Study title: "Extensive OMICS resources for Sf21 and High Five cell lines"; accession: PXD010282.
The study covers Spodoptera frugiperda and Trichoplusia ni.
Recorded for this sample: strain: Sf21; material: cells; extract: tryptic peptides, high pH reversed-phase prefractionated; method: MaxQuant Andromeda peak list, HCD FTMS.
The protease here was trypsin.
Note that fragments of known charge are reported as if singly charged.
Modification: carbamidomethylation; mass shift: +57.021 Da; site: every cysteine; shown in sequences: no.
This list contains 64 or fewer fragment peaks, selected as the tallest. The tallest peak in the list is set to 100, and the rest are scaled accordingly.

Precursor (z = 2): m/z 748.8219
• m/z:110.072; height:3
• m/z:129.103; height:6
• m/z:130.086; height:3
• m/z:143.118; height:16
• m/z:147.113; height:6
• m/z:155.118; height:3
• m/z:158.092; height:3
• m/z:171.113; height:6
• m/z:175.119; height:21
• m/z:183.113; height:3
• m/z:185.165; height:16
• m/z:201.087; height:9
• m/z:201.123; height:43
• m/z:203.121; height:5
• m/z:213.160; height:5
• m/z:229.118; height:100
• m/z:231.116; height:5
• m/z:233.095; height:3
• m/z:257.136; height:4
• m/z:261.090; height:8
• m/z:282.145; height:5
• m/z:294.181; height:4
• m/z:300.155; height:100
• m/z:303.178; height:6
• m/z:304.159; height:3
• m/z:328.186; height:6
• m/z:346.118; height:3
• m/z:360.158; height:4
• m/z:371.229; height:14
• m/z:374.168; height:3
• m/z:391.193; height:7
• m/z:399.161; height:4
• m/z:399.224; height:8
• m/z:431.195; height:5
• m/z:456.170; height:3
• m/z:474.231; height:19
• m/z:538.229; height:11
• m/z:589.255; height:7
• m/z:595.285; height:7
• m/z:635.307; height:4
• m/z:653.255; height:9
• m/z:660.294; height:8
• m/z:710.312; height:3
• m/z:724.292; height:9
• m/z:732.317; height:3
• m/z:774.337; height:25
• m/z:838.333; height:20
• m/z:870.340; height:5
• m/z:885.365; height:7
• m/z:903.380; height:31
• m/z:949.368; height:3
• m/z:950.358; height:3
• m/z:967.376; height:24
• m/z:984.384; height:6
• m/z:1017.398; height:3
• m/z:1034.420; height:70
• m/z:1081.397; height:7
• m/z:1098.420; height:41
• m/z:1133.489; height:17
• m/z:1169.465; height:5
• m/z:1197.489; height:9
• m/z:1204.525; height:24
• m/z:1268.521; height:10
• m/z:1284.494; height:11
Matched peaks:
- b2, 229.118
- b3, 300.155
- y9-64, 1034.420
- a2, 201.123
- y9, 1098.420
- y8-64, 903.380
- y7-64, 774.337
- y11-64, 1204.525
- y8, 967.376
- y1, 175.119
- y7, 838.333
- y4-64, 474.231
- y10-64, 1133.489
- internal AV-28, 143.118
- a4, 371.229
- y4, 538.229
- y11, 1268.521
- y10, 1197.489
- internal EA, 201.087
- y6, 724.292
- y5, 653.255
- y6-64, 660.294
- b4, 399.224
- internal ME, 261.090
- y5-64, 589.255
- y9-17, 1081.397
- y3, 391.193
- internal AV, 171.113
- internal VM-28, 203.121
- b3-18, 282.145
- internal EAVM, 431.195
- internal VM, 231.116
- internal VME, 360.158
- internal ME-28, 233.095
- y8-18, 949.368
- y1-17, 158.092
- y3-17, 374.168
- y8-17, 950.358
- y2, 304.159
Peptide call: VEAVMENADM[Oxidation]SER
ID confidence: 99%
Close rivals: none close
Error: +0.6 ppm
Explained intensity: 85%
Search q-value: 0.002
Measured neutral mass: 1495.629 Da